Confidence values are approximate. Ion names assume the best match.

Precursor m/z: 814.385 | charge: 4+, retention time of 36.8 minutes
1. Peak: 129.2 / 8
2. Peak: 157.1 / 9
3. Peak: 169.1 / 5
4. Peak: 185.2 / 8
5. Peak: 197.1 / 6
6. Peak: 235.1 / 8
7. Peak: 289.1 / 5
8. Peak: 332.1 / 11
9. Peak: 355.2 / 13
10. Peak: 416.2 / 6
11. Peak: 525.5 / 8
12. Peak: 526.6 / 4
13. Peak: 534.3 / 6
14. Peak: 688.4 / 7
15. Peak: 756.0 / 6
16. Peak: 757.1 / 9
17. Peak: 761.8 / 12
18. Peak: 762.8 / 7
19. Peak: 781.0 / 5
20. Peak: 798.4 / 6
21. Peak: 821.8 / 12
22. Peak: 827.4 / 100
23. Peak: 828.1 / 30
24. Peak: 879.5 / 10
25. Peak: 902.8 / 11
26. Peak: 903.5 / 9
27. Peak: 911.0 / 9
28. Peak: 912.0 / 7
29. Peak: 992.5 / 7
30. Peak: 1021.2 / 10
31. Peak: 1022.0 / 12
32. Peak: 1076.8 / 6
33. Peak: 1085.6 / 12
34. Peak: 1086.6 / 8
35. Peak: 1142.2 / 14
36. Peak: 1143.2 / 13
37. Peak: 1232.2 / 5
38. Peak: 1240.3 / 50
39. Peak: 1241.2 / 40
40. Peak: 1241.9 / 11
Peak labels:
- 688.4: y(6)
- 911.0: y(16) 2+
- 992.5: y(17) 2+ +Y
- 1021.2: y(18) 2+ +G
- 1142.2: y(20) 2+ +IE
- 761.8: y(20) 3+
- 1240.3: y(22) 2+ +PV
- 827.4: y(22) 3+
- 879.5: y(24) 3+ +GV
- 185.2: b(2) +AI
- 332.1: b(3) +M(ox)
- 157.1: a(2) or y(1)-H2O
- 902.8: y(25) 3+ or y(16)-NH3 2+
- 1085.6: y(19) 2+ or b(21)-H2O 2+
Match: AIM(ox)SEAGVPVIEGYHGDDQSDQHLKEQAGR with an M+1 precursor, probability 0.90
Modifications: oxidation on M3; Formula: C136H213N41O50S; Calculated mass: 3252.5106 Da; Explained intensity: 52%; Bond coverage: 9 of 29; Neutral mass: 3253.511 Da (M+1 peak); Residues the ladder does not order: A1-I2, S4-A6, G7-V8, P9-V10, I11-E12, H15-L24, K25-R30

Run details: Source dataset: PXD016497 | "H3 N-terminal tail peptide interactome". Species of origin: Xenopus laevis. The sample: material: egg extract; extract: biotinylated H3.3 N-terminal tail peptide pull-down, streptavidin beads. Cleaved with trypsin. Instrument = Orbitrap Fusion; fragmentation = HCD. The fragment scans are low resolution (about ±0.5 m/z).